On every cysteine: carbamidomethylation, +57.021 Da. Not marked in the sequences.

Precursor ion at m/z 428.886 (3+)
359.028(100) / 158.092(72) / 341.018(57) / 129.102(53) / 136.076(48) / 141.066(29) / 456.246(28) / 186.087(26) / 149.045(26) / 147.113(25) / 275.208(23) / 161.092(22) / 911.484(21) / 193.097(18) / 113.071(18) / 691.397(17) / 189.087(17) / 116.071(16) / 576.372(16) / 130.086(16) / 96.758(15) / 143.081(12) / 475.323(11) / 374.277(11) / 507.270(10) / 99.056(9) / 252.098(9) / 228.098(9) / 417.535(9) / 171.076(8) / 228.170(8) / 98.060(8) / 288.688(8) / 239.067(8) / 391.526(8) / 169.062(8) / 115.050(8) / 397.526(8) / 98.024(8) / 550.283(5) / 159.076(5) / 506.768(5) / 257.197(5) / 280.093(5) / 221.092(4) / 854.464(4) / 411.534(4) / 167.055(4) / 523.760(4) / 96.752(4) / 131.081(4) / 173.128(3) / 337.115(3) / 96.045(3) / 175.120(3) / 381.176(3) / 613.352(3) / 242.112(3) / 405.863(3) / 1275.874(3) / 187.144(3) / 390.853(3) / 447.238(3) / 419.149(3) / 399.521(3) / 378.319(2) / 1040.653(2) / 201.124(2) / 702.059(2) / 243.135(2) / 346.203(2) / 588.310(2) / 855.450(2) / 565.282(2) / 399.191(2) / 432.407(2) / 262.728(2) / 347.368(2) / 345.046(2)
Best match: NASTGYDTTVKK 0.99
Share of listed intensity explained: 43%
Cleavages seen: 10 of 11
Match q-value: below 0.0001
Protein: 60S ribosomal protein L3 (TRIADDRAFT_63703, B3RMI6)
Position in protein: 301-312
Order taken from the database: N1-A2
Matched peaks: 147.11 [y1] | 275.21 [y2] | 374.28 [y3] | 475.32 [y4] | 576.37 [y5] | 288.69 [y5++] | 691.40 [y6] | 346.20 [y6++] | 854.46 [y7] | 911.48 [y8] | 456.25 [y8++] | 506.77 [y9++] | 550.28 [y10++] | 186.09 [b2] | 129.10 [y1-H2O] | 130.09 [y1-NH3] | 257.20 [y2-H2O] | 447.24 [y8-H2O++] | 169.06 [b2-NH3] | 158.09 [a2] | 136.08 [imm(Y)]

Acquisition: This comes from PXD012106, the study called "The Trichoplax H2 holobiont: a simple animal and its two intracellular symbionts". organism=Trichoplax sp. H2. Protease used: trypsin. Spectra were recorded on Q Exactive using HCD fragmentation.